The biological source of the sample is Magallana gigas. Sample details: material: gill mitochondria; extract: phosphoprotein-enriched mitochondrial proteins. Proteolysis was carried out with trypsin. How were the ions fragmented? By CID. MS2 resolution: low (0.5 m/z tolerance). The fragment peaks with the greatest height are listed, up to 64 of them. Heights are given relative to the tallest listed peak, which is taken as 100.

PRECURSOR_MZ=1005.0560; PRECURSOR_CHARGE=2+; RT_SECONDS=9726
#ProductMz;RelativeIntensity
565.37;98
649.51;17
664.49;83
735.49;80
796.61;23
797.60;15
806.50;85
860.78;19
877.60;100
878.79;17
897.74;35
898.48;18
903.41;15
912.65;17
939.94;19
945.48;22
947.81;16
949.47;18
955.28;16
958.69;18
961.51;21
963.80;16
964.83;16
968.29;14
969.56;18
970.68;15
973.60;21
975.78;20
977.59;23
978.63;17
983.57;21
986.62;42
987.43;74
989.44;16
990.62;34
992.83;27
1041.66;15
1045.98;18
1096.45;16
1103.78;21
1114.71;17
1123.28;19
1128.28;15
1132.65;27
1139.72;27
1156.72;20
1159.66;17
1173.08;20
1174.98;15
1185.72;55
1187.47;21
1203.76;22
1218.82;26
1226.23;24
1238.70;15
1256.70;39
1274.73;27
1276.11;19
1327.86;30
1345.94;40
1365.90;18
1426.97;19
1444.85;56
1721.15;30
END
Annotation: y4 565.37, y5 664.49, y6 735.49, y7 806.50, y8 877.60, y8+i 878.79, y18(2+) 961.51, y9-NH3 973.60, y9 990.62, y10 1103.78, b11-H2O 1114.71, b11 1132.65, b12-H2O 1185.72, b12 1203.76, y11 1218.82, b13-H2O 1256.70, b13 1274.73, b14-H2O 1327.86, b14 1345.94, y12 1365.90, b15 1444.85, b17 1721.15
Candidate: SVVSSLAFDLLAAAVYLNR (confidence 99%)
Modified residues: none | Theoretical neutral mass: 2008.0993 Da | Share of listed intensity explained: 52% | Cleavages seen: 11 of 18 | Taxon: Magallana gigas | Order not shown by the fragments: V2-A7, Y16-L17, N18-R19